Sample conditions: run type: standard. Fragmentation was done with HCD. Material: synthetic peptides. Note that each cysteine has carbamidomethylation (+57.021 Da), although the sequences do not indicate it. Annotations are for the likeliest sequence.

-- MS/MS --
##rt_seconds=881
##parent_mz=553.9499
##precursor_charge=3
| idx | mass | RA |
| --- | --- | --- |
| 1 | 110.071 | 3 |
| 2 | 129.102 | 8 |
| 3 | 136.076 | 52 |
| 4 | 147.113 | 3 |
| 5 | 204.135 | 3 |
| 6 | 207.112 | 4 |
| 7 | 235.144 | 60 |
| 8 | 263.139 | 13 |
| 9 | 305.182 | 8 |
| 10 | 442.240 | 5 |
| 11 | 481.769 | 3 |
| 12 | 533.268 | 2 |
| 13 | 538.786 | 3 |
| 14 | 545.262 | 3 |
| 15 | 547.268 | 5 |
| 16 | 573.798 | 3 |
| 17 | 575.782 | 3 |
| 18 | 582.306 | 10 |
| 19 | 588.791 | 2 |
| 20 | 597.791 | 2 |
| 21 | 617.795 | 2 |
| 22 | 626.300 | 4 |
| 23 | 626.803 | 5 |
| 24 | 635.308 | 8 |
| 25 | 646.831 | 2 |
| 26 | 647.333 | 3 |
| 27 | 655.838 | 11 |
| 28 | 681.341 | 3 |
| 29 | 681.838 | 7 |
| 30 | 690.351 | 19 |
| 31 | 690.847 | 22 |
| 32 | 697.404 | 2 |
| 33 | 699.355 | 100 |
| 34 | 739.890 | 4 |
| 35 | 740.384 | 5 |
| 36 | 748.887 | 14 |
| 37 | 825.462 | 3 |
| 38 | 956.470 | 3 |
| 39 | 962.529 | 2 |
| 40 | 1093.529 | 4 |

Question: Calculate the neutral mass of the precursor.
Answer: Multiplying (m/z − 1.00728) by 3 gives a neutral mass of 1658.828 Da.

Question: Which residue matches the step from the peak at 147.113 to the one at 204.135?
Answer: Taking the difference yields 57.022, in agreement with glycine (G), residue mass 57.021.

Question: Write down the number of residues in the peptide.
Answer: Number of residues: 14.

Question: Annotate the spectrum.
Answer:
147.11 y1 +K
204.14 y2 +G
305.18 y3 +T
442.24 y4 +H
697.40 y6 +RV
825.46 y7 +Q
962.53 y8 +H
481.77 y8²⁺
538.79 y9²⁺ +N
582.31 y10²⁺ +S
655.84 y11²⁺ +F
699.36 y12²⁺ +S
748.89 y13²⁺ +V
263.14 b2 +YV
129.10 y1-H2O
573.80 y10-NH3²⁺
646.83 y11-H2O²⁺
647.33 y11-NH3²⁺
690.35 y12-H2O²⁺
690.85 y12-NH3²⁺
739.89 y13-H2O²⁺
740.38 y13-NH3²⁺
235.14 a2
110.07 imm. H
136.08 imm. Y

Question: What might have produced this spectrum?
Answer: YVSFSNHQRVHTGK (prob. 99%)

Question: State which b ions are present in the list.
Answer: b2.